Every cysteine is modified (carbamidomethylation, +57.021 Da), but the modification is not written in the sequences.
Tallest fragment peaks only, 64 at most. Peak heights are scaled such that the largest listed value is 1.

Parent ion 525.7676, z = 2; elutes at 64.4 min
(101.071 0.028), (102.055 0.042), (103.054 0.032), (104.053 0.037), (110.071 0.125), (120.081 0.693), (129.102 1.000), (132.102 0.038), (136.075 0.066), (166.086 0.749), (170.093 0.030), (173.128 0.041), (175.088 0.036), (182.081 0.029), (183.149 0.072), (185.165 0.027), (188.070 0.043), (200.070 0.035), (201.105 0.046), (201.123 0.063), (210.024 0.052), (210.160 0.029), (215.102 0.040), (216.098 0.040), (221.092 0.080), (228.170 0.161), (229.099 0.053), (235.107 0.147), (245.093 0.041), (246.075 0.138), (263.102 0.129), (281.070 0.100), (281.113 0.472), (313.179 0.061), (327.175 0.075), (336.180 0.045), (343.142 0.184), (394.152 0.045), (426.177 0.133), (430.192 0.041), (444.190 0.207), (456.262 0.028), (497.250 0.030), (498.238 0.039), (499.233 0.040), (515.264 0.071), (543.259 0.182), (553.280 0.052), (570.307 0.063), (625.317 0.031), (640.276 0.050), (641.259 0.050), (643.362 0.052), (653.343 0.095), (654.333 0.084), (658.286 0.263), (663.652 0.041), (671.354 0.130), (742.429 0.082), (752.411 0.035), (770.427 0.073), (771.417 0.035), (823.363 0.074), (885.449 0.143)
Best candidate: KVPMNTVDF
ID confidence: 0.99
Other contenders: none
Mods: none
Molecular formula: C47H75N11O14S
Mass error: -0.9 ppm
Explained intensity: 62%
Bond coverage: 6 of 8
From protein: Synaptotagmin-1 (SYT1, P21579)
Location: 245-253
Precursor neutral mass: 1049.521 Da
Residues whose order the peaks leave open: K1-V2, P3-M4
Peak annotations: 104.053 [Imm-M], 120.081 [Imm-F], 166.086 [y_1], 173.128 [internal TV-CO], 201.105 [internal PM-CO], 201.123 [internal TV], 210.160 [b_2-H2O], 215.102 [internal VD], 216.098 [internal NT], 228.170 [b_2], 229.099 [internal PM], 263.102 [y_2-H2O], 281.113 [y_2], 327.175 [b_6-H2O(2+)], 336.180 [b_6(2+)], 343.142 [internal PMN], 430.192 [internal NTVD], 444.190 [internal PMNT], 456.262 [b_4], 543.259 [internal PMNTV], 553.280 [b_5-NH3], 570.307 [b_5], 643.362 [a_6], 653.343 [b_6-H2O], 654.333 [b_6-NH3], 658.286 [internal PMNTVD], 671.354 [b_6], 742.429 [a_7], 752.411 [b_7-H2O], 770.427 [b_7], 823.363 [y_7], 885.449 [b_8]

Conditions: Derived from Homo sapiens. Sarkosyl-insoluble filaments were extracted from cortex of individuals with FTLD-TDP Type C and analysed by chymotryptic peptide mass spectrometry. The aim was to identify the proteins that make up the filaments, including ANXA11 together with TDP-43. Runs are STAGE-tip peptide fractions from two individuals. Sample conditions: material: prefrontal cortex, sarkosyl-insoluble filament extract; clinical group: FTLD-TDP type C; extract: sarkosyl-insoluble, chymotrypsin digest; fraction: 2. The sample was digested using chymotrypsin. Fragmentation was carried out by HCD, with Q Exactive Plus as the instrument.